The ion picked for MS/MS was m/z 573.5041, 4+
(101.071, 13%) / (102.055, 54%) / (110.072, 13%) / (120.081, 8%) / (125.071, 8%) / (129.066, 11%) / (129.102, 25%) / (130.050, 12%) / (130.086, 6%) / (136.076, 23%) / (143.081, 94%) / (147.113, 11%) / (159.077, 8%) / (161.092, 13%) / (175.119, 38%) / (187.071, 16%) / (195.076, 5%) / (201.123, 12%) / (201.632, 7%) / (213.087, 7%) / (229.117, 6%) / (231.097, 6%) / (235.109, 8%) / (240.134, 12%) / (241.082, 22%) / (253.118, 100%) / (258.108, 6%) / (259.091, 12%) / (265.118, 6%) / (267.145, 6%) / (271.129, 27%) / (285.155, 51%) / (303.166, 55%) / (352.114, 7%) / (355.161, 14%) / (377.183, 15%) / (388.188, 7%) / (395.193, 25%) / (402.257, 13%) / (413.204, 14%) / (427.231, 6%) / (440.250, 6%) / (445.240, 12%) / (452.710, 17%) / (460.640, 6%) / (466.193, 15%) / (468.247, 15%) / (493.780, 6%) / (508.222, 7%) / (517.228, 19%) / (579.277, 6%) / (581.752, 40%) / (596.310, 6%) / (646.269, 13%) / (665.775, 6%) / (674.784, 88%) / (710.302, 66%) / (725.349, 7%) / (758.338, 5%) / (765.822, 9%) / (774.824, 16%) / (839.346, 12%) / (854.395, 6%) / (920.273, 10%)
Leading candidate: EKDLQEEAGEEEEEEDARR, probability 99%
PTMs: none
Elemental formula: C90H143N27O43
Intensity explained: 49%
Bond coverage: 11 of 18
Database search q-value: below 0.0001
Protein: Something about silencing protein 10 (Sas10, Q9I7W5)
Protein positions: 339-357
Residues the ladder does not order: E1-Q5, E14-D16, A17-R18
Fragment matches: y1 175.119 | y3 402.257 | y3^2 201.632 | y6^2 388.188 | y7^2 452.710 | y8^2 517.228 | y9^2 581.752 | y10^2 646.269 | y11^2 674.784 | y12^2 710.302 | y13^2 774.824 | y14^2 839.346 | y6-NH3 758.338 | y8-H2O^2 508.222 | y11-H2O^2 665.775 | y13-H2O^2 765.822 | b2-H2O 240.134 | b3-H2O 355.161 | b4-H2O 468.247 | b6-H2O 725.349 | b7-H2O 854.395 | a1 102.055 | internal AG 129.066 | internal GE-CO 159.077 | internal GE 187.071 | internal DL-CO 201.123 | internal DL 229.117 | internal EE-CO 231.097 | internal EE-H2O 241.082 | internal QE 258.108 | internal EE 259.091 | imm Q 101.071

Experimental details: Sampled organism(s): Drosophila melanogaster. The proteins underwent trypsin digestion. Fragmentation was carried out by HCD, with Q Exactive as the instrument.